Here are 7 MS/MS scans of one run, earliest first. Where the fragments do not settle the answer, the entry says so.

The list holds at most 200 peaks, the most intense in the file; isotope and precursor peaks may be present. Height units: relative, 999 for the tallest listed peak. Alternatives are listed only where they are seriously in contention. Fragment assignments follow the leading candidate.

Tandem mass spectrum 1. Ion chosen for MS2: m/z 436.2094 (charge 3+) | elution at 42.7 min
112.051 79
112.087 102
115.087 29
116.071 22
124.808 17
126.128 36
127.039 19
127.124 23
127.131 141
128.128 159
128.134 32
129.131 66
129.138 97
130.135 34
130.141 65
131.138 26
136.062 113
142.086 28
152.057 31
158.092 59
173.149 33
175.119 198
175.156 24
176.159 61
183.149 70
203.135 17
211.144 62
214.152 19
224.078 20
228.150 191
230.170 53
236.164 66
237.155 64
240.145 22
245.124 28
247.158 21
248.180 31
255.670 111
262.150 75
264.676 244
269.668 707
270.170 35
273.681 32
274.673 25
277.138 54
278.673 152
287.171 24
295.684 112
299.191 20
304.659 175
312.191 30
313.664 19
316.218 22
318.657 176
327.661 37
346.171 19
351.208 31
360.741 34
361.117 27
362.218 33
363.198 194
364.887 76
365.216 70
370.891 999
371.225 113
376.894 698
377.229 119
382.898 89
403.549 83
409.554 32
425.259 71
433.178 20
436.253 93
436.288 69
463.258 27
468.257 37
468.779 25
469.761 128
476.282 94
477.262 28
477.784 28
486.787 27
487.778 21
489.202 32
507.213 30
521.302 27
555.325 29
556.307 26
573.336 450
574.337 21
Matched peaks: 175.12: y1+ +R; 262.15: y2+ +S; 363.20: y3+ +T; 476.28: y4+ +L; 573.34: y5+ +P; 287.17: y5++; 277.14: b2++ +[TMT6plex]-S[Phospho]R; 158.09: y1-NH3+; 245.12: y2-NH3+; 346.17: y3-NH3+; 555.33: y5-H2O+; 556.31: y5-NH3+; 228.15: b2-H3PO4++; 318.66: b3-H3PO4++; 403.55: precursor-H3PO4+++; 312.19: internal-PLT; 112.09: Imm-R-NH3; 230.17: tag ion; 126.13: tag reporter; 127.12: tag reporter; 127.13: tag reporter; 128.13: tag reporter; 128.13: tag reporter; 129.13: tag reporter; 129.14: tag reporter; 130.14: tag reporter; 130.14: tag reporter; 131.14: tag reporter; 574.34: y5+ iso1
Leading candidate: [TMT6plex]-S[Phospho]RT[Phospho]PLTSR [almost certain]
Share of listed intensity explained: 32%; Neutral mass: 1305.606 Da; Order not shown by the fragments: S1-R2

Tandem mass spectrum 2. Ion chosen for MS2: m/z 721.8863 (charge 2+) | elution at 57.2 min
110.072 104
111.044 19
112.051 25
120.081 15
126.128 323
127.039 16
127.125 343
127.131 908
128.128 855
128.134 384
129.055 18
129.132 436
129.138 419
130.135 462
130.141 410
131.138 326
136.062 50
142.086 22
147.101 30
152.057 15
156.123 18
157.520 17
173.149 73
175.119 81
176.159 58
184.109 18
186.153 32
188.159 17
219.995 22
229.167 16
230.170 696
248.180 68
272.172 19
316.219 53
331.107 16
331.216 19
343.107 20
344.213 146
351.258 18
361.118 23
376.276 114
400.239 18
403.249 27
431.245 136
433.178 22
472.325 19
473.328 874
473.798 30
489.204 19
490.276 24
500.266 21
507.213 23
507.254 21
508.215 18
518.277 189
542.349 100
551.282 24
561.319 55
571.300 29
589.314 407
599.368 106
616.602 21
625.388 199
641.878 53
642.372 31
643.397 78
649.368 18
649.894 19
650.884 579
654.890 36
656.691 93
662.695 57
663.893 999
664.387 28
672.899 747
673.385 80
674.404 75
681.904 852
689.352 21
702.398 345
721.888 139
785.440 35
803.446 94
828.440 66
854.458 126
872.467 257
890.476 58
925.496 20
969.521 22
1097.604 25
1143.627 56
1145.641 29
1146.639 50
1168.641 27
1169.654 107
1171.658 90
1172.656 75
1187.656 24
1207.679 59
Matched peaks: 376.28: y1+ +K[TMT6plex]; 473.33: y2+ +P; 854.46: y5+ +ITS[Phospho]; 925.50: y6+ +A; 344.21: b1+ +[TMT6plex]-N; 431.25: b2+ +S; 518.28: b3+ +S; 589.31: b4+ +A; 702.40: b5+ +I; 803.45: b6+ +T; 542.35: y3-H3PO4+; 643.40: y4-H3PO4+; 500.27: b3-H2O+; 571.30: b4-H2O+; 785.44: b6-H2O+; 872.47: b7-H3PO4+; 969.52: b8-H3PO4+; 316.22: a1+; 403.25: a2+; 561.32: a4+; 674.40: a5+; 672.90: precursor-H3PO4++; 721.89: precursor++; 230.17: tag ion; 126.13: tag reporter; 127.13: tag reporter; 127.13: tag reporter; 128.13: tag reporter; 128.13: tag reporter; 129.13: tag reporter; 129.14: tag reporter; 130.14: tag reporter; 130.14: tag reporter; 131.14: tag reporter
Leading candidate: [TMT6plex]-NSSAITS[Phospho]PK[TMT6plex] [almost certain]
Share of listed intensity explained: 66%; Neutral mass: 1441.758 Da; Order not shown by the fragments: none

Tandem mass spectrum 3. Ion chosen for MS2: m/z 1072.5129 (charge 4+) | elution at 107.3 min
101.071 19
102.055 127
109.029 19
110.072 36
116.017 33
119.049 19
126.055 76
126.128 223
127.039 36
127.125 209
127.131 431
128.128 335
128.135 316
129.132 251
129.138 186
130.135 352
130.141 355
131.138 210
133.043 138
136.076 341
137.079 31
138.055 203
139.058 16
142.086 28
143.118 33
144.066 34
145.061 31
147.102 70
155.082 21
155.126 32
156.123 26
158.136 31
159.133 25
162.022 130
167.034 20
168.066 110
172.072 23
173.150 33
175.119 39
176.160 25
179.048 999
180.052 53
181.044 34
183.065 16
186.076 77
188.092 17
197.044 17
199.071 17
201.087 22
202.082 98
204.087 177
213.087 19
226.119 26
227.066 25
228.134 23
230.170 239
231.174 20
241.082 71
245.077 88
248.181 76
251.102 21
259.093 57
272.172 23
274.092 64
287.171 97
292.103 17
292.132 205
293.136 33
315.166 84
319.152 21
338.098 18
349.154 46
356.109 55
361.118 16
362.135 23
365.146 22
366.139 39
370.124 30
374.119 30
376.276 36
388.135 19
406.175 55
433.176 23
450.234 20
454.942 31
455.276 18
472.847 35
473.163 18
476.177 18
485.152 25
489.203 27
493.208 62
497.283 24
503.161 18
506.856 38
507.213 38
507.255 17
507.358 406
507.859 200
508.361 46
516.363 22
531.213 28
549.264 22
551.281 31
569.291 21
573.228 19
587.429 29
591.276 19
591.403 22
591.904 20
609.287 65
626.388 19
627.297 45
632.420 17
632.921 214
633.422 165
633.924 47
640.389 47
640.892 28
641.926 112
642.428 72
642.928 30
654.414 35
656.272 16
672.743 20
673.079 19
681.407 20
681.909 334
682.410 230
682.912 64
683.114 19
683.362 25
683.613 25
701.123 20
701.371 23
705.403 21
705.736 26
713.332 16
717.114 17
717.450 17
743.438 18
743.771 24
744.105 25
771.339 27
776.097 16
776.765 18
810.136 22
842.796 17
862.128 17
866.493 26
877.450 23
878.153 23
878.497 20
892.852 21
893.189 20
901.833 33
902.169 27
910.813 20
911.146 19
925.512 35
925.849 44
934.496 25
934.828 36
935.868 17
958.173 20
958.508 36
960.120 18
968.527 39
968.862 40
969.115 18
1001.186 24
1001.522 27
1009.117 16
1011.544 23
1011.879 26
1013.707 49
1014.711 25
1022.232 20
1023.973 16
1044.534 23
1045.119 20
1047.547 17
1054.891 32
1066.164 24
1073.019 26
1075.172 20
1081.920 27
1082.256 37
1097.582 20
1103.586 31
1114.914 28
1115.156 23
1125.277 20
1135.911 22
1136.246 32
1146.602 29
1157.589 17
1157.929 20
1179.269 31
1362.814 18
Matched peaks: 179.05: y1+ +C[Carbamidomethyl]; 292.13: y2+ +L; 349.15: y3+ +G; 406.18: y4+ +G; 493.21: y5+ +S; 656.27: y6+ +Y; 587.43: b1+ +[TMT6plex]-K[TMT6plex]; 472.85: b2++ +K[TMT6plex]; 640.39: b5++ +S[Phospho]PA; 705.40: b10+++; 776.10: b12+++ +PD; 1013.71: b3-H3PO4+; 507.36: b3-H3PO4++; 591.40: b5-H3PO4++; 1362.81: b6-H3PO4+; 681.91: b6-H3PO4++; 202.08: internal-SGG; 228.13: internal-GGL; 315.17: internal-SGGL; 356.11: internal-EED-H2O; 365.15: internal-YSGG; 370.12: internal-EEE-H2O; 374.12: internal-EED; 388.14: internal-EEE; 503.16: internal-EEED; 654.41: internal-PQAK[TMT6plex]; 866.49: internal-PQAK[TMT6plex]PD; 101.07: Imm-Q; 102.06: Imm-E; 133.04: Imm-C(cam); 136.08: Imm-Y; 230.17: tag ion; 126.13: tag reporter; 127.13: tag reporter; 127.13: tag reporter; 128.13: tag reporter; 128.14: tag reporter; 129.13: tag reporter; 129.14: tag reporter; 130.14: tag reporter; 130.14: tag reporter; 131.14: tag reporter; 137.08: Imm-Y iso1; 180.05: y1+ iso1; 231.17: tag ion iso1; 293.14: y2+ iso1; 507.86: b3-H3PO4++ iso1; 508.36: b3-H3PO4++ iso2; 591.90: b5-H3PO4++ iso1; 640.89: b5++ iso1; 682.41: b6-H3PO4++ iso1; 682.91: b6-H3PO4++ iso2; 705.74: b10+++ iso1; 1014.71: b3-H3PO4+ iso1
Leading candidate: [TMT6plex]-K[TMT6plex]K[TMT6plex]S[Phospho]PAT[Phospho]PQAK[TMT6plex]PDGAAGM[Oxidation]AAEEEEDEYSGGLC[Carbamidomethyl] [more likely than not] / [TMT6plex]-K[TMT6plex]K[TMT6plex]S[Phospho]PATPQAK[TMT6plex]PDGAAGM[Oxidation]AAEEEEDEY[Phospho]SGGLC[Carbamidomethyl] [less likely]
Too few site-determining ions to place the modification firmly.
Neutral mass: 4286.022 Da

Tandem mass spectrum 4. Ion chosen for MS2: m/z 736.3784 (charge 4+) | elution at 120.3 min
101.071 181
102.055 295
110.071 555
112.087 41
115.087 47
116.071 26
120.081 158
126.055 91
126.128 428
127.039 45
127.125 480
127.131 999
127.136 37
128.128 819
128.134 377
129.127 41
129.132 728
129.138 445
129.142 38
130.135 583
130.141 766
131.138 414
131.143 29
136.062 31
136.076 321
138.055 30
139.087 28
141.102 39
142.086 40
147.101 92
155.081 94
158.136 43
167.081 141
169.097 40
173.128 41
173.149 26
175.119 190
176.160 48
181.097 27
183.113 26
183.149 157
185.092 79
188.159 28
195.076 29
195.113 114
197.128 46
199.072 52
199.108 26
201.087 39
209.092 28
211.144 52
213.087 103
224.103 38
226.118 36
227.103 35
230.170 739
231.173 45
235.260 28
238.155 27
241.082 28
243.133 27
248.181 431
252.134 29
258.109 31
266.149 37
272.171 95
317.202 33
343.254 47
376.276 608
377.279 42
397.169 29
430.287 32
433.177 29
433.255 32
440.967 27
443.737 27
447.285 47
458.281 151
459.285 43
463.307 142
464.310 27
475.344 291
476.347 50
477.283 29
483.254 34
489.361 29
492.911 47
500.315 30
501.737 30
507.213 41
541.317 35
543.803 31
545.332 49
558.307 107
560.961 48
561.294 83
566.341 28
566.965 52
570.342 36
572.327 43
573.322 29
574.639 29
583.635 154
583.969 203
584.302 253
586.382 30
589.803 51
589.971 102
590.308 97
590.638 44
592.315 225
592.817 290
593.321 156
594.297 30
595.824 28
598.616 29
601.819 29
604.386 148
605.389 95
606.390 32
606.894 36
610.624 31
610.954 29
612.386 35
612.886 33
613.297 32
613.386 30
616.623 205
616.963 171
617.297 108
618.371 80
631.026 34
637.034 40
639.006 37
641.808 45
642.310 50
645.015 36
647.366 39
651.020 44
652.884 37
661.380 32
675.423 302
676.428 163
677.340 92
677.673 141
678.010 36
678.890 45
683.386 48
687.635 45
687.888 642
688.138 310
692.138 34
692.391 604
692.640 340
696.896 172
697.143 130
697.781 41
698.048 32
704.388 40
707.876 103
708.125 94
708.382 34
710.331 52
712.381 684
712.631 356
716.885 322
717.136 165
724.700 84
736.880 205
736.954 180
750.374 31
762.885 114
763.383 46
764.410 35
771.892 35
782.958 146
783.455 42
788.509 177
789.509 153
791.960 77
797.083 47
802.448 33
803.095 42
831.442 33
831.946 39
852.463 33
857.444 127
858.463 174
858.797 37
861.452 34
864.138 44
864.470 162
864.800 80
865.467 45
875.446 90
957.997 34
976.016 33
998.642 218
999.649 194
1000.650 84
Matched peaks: 376.28: y1+ +K[TMT6plex]; 475.34: y2+ +V; 604.39: y3+ +E; 675.42: y4+ +A; 788.51: y5+ +L; 998.64: y7+ +PI; 661.38: y9++ +RS[Phospho]; 831.44: y12++ +PQD; 343.25: b1+ +[TMT6plex]-L; 458.28: b2+ +D; 572.33: b3+ +N; 586.38: y3-H2O+; 612.39: y9-H3PO4++; 592.32: b9-H3PO4++; 430.29: a2+; 101.07: Imm-Q; 102.06: Imm-E; 112.09: Imm-R-NH3; 230.17: tag ion; 126.13: tag reporter; 127.13: tag reporter; 127.13: tag reporter; 127.14: tag reporter; 128.13: tag reporter; 128.13: tag reporter; 129.13: tag reporter; 129.13: tag reporter; 129.14: tag reporter; 129.14: tag reporter; 130.14: tag reporter; 130.14: tag reporter; 131.14: tag reporter; 131.14: tag reporter; 231.17: tag ion iso1; 377.28: y1+ iso1; 459.29: b2+ iso1; 476.35: y2+ iso1; 592.82: b9-H3PO4++ iso1; 593.32: b9-H3PO4++ iso2; 605.39: y3+ iso1; 606.39: y3+ iso2; 612.89: y9-H3PO4++ iso1; 613.39: y9-H3PO4++ iso2; 676.43: y4+ iso1; 789.51: y5+ iso1; 831.95: y12++ iso1; 999.65: y7+ iso1; 1000.65: y7+ iso2
Leading candidate: [TMT6plex]-LDNVGETRS[Phospho]PQDRS[Phospho]PILAEVK[TMT6plex] [highly likely] / [TMT6plex]-LDNVGET[Phospho]RSPQDRS[Phospho]PILAEVK[TMT6plex] [less likely]
Too few site-determining ions to place the modification firmly.
Share of listed intensity explained: 45%; Neutral mass: 2941.484 Da; Order not shown by the fragments: V4-S9, P10-D12, R13-S14, P15-I16

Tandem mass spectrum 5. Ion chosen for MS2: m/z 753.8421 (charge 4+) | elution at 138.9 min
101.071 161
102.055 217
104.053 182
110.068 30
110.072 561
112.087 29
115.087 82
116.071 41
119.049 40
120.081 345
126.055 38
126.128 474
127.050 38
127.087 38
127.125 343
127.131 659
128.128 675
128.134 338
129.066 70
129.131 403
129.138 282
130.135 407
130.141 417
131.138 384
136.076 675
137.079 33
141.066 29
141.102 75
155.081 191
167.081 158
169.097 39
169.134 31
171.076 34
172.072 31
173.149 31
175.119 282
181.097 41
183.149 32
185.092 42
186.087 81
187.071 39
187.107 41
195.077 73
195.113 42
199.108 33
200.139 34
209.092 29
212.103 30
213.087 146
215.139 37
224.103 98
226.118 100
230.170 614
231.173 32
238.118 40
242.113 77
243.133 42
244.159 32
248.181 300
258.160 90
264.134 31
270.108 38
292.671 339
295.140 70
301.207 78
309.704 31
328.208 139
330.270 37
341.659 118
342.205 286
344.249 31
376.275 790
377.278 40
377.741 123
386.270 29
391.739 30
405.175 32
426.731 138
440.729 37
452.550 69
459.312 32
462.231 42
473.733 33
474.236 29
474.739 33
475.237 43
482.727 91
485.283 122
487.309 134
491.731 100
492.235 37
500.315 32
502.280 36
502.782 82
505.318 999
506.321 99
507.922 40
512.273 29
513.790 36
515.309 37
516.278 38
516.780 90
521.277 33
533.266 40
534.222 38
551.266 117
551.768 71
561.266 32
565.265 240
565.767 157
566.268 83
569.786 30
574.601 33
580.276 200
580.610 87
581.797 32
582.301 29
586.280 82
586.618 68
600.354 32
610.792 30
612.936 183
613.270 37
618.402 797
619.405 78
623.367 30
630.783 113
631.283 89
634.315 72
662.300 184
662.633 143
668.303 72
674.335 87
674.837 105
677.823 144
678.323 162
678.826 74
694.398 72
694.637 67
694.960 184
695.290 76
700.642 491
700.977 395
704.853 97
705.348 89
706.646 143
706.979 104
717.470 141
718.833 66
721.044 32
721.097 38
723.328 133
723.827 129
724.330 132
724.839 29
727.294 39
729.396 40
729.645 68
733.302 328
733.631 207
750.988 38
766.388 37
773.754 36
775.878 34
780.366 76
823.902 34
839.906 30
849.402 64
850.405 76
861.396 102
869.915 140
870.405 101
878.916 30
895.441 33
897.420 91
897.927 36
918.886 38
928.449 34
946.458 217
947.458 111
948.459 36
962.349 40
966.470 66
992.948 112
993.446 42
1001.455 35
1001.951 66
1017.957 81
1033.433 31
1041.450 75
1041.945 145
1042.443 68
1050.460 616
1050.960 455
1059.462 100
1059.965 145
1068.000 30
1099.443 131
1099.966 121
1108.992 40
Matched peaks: 376.28: y1+ +K[TMT6plex]; 505.32: y2+ +E; 618.40: y3+ +L; 309.70: y3++; 717.47: y4+ +V; 839.91: y12++; 897.42: y13++ +D; 386.27: b1+ +[TMT6plex]-R; 515.31: b2+ +E; 258.16: b2++; 341.66: b3++ +S[Phospho]; 440.73: b5++ +VV; 487.31: y2-H2O+; 244.16: y2-H2O++; 1017.96: y16-H3PO4++; 292.67: b3-H3PO4++; 342.21: b4-H3PO4++; 391.74: b5-H3PO4++; 475.24: b6-H3PO4++; 561.27: b8-H3PO4++; 1099.44: b17-H3PO4++; 102.06: Imm-E; 104.05: Imm-M; 112.09: Imm-R-NH3; 230.17: tag ion; 126.13: tag reporter; 127.13: tag reporter; 127.13: tag reporter; 128.13: tag reporter; 128.13: tag reporter; 129.13: tag reporter; 129.14: tag reporter; 130.14: tag reporter; 130.14: tag reporter; 131.14: tag reporter; 231.17: tag ion iso1; 377.28: y1+ iso1; 506.32: y2+ iso1; 619.41: y3+ iso1; 897.93: y13++ iso1
Leading candidate: [TMT6plex]-RES[Phospho]VVS[Phospho]GDDRAEEDMDDVLEK[TMT6plex] [almost certain]
Share of listed intensity explained: 39%; Neutral mass: 3011.339 Da; Order not shown by the fragments: S6-D8, R10-D17

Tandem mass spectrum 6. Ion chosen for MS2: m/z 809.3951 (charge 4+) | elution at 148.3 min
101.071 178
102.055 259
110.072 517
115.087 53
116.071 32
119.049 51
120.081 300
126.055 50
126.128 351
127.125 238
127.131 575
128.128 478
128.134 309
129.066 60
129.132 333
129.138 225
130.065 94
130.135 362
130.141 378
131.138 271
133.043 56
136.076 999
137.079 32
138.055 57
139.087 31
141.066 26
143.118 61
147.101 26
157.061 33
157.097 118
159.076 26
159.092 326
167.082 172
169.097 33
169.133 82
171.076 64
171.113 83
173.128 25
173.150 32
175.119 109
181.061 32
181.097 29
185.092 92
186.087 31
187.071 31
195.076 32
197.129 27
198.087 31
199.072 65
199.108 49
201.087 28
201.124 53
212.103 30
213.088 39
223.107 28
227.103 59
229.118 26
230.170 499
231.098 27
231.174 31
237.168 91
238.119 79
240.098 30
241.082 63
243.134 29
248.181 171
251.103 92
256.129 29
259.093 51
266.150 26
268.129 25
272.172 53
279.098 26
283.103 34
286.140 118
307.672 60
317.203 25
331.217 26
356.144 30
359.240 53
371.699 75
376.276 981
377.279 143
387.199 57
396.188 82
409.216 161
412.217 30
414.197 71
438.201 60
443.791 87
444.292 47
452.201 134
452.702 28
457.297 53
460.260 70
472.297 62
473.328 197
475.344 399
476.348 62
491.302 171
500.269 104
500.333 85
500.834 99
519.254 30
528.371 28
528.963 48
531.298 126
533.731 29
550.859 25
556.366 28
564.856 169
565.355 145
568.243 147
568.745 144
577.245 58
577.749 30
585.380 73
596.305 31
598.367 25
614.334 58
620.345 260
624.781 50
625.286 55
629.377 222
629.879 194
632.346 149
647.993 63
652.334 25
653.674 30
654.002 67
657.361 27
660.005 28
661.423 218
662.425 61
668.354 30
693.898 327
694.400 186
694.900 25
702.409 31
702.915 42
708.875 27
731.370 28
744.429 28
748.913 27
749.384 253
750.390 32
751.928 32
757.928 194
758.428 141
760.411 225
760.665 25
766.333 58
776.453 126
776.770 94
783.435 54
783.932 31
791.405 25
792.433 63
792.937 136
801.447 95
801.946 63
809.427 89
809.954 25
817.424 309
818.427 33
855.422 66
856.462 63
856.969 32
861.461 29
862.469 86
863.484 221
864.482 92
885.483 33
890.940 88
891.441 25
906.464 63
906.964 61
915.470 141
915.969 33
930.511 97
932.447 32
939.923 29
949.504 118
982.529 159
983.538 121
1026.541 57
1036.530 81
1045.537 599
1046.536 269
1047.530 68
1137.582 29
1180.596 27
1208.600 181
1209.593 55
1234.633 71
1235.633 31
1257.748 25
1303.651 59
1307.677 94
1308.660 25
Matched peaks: 376.28: y1+ +K[TMT6plex]; 491.30: y2+ +D; 620.35: y3+ +E; 749.38: y4+ +E; 862.47: y5+ +L; 949.50: y6+ +S; 1036.53: y7+ +S; 1137.58: y8+ +T; 1234.63: y9+ +P; 331.22: b1+ +[TMT6plex]-T; 460.26: b2+ +E; 531.30: b3+ +A; 632.35: b4+ +T; 760.41: b5+ +Q; 817.42: b6+ +G; 930.51: b7+ +L; 1045.54: b8+ +D; 1208.60: b9+ +Y; 1307.68: b10+ +V; 731.37: y4-H2O+; 1303.65: y10-H3PO4+; 652.33: y10-H3PO4++; 708.88: y11-H3PO4++; 915.47: y16-H3PO4++; 614.33: b4-H2O+; 238.12: internal-PSA-H2O; 256.13: internal-PSA; 286.14: internal-GLD; 414.20: internal-QGLD; 101.07: Imm-Q; 102.06: Imm-E; 136.08: Imm-Y; 230.17: tag ion; 126.13: tag reporter; 127.13: tag reporter; 127.13: tag reporter; 128.13: tag reporter; 128.13: tag reporter; 129.13: tag reporter; 129.14: tag reporter; 130.14: tag reporter; 130.14: tag reporter; 131.14: tag reporter; 137.08: Imm-Y iso1; 231.17: tag ion iso1; 377.28: y1+ iso1; 750.39: y4+ iso1; 818.43: b6+ iso1; 915.97: y16-H3PO4++ iso1; 1046.54: b8+ iso1; 1209.59: b9+ iso1; 1235.63: y9+ iso1
Leading candidate: [TMT6plex]-TEATQGLDYVPSAGTIS[Phospho]PTSSLEEDK[TMT6plex] [more likely than not] / [TMT6plex]-TEATQGLDYVPS[Phospho]AGTISPTSSLEEDK[TMT6plex] [less likely] / [TMT6plex]-TEATQGLDYVPSAGT[Phospho]ISPTSSLEEDK[TMT6plex] [less likely]
Too few site-determining ions to place the modification firmly.
Neutral mass: 3233.551 Da

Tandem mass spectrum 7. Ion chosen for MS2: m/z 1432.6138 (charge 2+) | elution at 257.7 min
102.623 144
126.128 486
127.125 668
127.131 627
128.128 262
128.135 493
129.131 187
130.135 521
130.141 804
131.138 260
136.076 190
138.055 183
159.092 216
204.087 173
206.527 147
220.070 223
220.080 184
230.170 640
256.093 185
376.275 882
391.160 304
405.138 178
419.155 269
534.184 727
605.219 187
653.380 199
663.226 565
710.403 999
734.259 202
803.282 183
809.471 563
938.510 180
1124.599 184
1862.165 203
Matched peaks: 376.28: y1+ +K[TMT6plex]; 653.38: y3+ +NY; 710.40: y4+ +G; 809.47: y5+ +V; 938.51: y6+ +E; 1124.60: y7+ +W; 256.09: b3-H3PO4+; 419.16: b4-H3PO4+; 534.18: b5-H3PO4+; 663.23: b6-H3PO4+; 734.26: b7-H3PO4+; 136.08: Imm-Y; 159.09: Imm-W; 230.17: tag ion; 126.13: tag reporter; 127.13: tag reporter; 127.13: tag reporter; 128.13: tag reporter; 128.14: tag reporter; 129.13: tag reporter; 130.14: tag reporter; 130.14: tag reporter; 131.14: tag reporter
Leading candidate: [Acetyl]-SGS[Phospho]YDEASEEITDSFWEVGNYK[TMT6plex] [about even] / [Acetyl]-S[Phospho]GSYDEASEEITDSFWEVGNYK[TMT6plex] [about even]
Too few site-determining ions to place the modification firmly.
Neutral mass: 2863.213 Da

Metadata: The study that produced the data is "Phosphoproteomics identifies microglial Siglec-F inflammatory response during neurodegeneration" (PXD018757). The biological source of the sample is Mus musculus. Conditions of this sample: method: TMT labelled, phosphopeptide enrichment, LC-MS/MS. The sample was digested using trypsin. Which fragmentation method? HCD.